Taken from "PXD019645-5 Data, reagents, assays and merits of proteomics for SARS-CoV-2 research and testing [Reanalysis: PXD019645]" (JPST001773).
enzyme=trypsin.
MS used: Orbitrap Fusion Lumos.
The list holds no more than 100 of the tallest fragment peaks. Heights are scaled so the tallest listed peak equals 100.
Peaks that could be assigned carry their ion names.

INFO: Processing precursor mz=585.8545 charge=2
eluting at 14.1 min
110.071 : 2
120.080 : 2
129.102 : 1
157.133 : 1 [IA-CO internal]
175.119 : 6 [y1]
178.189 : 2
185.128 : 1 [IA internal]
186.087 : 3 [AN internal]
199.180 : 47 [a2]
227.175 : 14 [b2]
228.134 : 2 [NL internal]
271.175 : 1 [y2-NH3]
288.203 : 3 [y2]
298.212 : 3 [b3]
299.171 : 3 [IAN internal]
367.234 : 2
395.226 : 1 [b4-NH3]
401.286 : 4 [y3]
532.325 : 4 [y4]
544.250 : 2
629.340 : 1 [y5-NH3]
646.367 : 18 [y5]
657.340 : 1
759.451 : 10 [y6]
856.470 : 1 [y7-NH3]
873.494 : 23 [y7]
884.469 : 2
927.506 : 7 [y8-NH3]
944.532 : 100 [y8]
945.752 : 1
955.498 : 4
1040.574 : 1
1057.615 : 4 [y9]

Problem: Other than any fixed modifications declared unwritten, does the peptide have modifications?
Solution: No.

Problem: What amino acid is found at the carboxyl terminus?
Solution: Residue: arginine (R).

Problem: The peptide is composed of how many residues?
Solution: 10 residues.

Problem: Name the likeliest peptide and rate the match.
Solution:
#1 LIANLNMLLR, probability 0.99

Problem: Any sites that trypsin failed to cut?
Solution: No site was missed.